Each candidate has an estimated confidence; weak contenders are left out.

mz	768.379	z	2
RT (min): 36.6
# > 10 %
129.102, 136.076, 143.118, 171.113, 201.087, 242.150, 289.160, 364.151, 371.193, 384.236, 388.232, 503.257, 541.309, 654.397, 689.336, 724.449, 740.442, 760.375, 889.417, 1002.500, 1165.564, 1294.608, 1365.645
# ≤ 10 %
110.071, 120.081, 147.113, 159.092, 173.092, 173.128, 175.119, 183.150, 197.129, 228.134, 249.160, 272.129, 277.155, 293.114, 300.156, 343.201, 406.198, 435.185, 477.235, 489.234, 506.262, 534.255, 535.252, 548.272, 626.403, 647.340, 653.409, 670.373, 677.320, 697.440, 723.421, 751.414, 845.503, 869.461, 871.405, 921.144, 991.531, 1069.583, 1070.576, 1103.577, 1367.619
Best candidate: AVAEYLEAWDVNR
Match confidence: 0.99
Close rivals: none in contention
Molecular formula: C69H102N18O22
Calculated monoisotopic mass: 1534.7416 Da
Explained intensity: 70%
Cleavages seen: 11 of 12
From protein: Dihydrolipoamide acetyltransferase component of pyruvate dehydrogenase complex (Celly_0487, F0R9Z3)
Position in protein: 433-445
Organism: Cellulophaga lytica
Precursor neutral mass: 1534.743 Da
Stretches of unproven order: A1-V2
Fragment assignments: {"y7": 889.417, "y8": 1002.500, "y6": 760.375, "y9": 1165.564, "b2": 171.113, "a2": 143.118, "y5": 689.336, "y4": 503.257, "b3": 242.150, "internal-AE": 201.087, "y11": 1365.645, "internal-AEY": 364.151, "y3": 388.232, "b4": 371.193, "y10": 1294.608, "imm. Y": 136.076, "y2": 289.160, "y1": 175.119, "internal-YL-CO": 249.160, "b5": 534.255, "y7-H2O": 871.405, "internal-AEYL": 477.235, "a4": 343.201, "a5": 506.262, "internal-VAE": 300.156, "internal-AE-CO": 173.092, "internal-EY": 293.114, "internal-EYL": 406.198, "internal-YL": 277.155, "b6": 647.340, "imm. W": 159.092}

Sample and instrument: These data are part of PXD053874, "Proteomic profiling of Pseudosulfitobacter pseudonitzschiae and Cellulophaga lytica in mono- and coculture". The study's record names Cellulophaga lytica and Pseudosulfitobacter pseudonitzschiae. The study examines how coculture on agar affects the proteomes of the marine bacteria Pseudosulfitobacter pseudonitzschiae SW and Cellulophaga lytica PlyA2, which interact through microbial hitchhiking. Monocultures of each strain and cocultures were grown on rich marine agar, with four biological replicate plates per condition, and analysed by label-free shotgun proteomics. Sample details: material: cells from agar colonies; medium: RMAR agar (1.2% agar). The sample was digested using trypsin. The spectra come from Orbitrap Exploris 480, and fragmentation was by HCD.